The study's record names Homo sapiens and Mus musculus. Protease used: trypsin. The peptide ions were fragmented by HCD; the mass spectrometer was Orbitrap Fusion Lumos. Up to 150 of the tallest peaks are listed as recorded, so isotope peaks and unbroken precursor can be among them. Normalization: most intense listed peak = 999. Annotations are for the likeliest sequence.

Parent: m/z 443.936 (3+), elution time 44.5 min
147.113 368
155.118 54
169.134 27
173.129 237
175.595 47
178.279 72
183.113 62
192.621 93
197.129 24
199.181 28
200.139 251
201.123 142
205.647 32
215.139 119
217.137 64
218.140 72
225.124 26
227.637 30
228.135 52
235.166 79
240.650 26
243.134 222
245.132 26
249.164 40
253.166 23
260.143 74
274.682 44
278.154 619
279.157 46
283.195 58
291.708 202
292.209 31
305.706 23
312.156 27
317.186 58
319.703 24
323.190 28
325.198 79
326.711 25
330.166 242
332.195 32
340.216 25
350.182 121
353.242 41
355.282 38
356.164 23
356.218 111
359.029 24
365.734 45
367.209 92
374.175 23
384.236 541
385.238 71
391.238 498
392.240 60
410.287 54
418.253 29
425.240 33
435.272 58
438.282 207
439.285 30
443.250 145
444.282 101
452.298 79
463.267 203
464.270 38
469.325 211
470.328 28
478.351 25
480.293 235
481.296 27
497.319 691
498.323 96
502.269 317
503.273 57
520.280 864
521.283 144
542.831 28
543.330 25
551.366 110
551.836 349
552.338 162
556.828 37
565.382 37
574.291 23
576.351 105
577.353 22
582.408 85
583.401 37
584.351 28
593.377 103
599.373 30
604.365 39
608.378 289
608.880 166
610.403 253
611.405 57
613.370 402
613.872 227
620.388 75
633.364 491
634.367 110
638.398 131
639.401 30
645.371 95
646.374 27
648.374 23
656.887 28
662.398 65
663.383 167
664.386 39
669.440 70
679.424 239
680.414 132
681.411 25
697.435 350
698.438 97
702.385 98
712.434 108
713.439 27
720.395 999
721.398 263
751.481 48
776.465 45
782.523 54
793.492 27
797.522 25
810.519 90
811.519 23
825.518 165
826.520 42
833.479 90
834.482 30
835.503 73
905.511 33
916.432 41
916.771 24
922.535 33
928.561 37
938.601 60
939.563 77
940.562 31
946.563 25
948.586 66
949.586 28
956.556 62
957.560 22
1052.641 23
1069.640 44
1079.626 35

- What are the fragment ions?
  m/z 147.113: y1
m/z 173.129: int(LS-28)
m/z 183.113: int(LS-18)
m/z 192.621: b3^2
m/z 200.139: a2
m/z 201.123: int(LS)
m/z 215.139: int(LE-28)
m/z 217.137: int(LM-28)
m/z 225.124: int(LE-18)
m/z 228.135: b2
m/z 240.650: b4-17^2
m/z 243.134: int(LE)
m/z 245.132: int(LM)
m/z 249.164: b4^2
m/z 260.143: y2-18
m/z 278.154: y2
m/z 279.157: y2 M+1
m/z 305.706: b5^2
m/z 312.156: int(SLE-18)
m/z 317.186: y5^2
m/z 330.166: int(SLE)
m/z 340.216: b6-18^2
m/z 356.164: int(ELM-18)
m/z 356.218: int(LEL)
m/z 367.209: b3-17
m/z 374.175: int(ELM)
m/z 384.236: b3
m/z 385.238: b3 M+1
m/z 391.238: y3
m/z 392.240: y3 M+1
m/z 443.250: int(LSLE)
m/z 469.325: a4
m/z 470.328: a4 M+1
m/z 480.293: b4-17
m/z 481.296: b4-17 M+1
m/z 497.319: b4
m/z 498.323: b4 M+1
m/z 502.269: y4-18
m/z 503.273: y4-18 M+1
m/z 520.280: y4
m/z 521.283: y4 M+1
m/z 542.831: y9-18^2
m/z 543.330: y9-18^2 M+1
m/z 551.836: y9^2
m/z 552.338: y9^2 M+1
m/z 582.408: a5
m/z 593.377: b5-17
m/z 599.373: y10-18^2
m/z 608.378: y10^2
m/z 608.880: y10^2 M+1
m/z 610.403: b5
m/z 611.405: b5 M+1
m/z 633.364: y5
m/z 634.367: y5 M+1
m/z 669.440: a6
m/z 679.424: b6-18
m/z 680.414: b6-17
m/z 681.411: b6-17 M+1
m/z 697.435: b6
m/z 698.438: b6 M+1
m/z 702.385: y6-18
m/z 720.395: y6
m/z 721.398: y6 M+1
m/z 782.523: a7
m/z 793.492: b7-17
m/z 810.519: b7
m/z 811.519: b7 M+1
m/z 833.479: y7
m/z 834.482: y7 M+1
m/z 922.535: b8-17
m/z 928.561: y8-18
m/z 939.563: b8
m/z 940.562: b8 M+1
m/z 946.563: y8
m/z 1052.641: b9

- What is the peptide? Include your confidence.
  NLRILSLELMK (confidence 0.99)

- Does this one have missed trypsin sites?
  1 (after R3).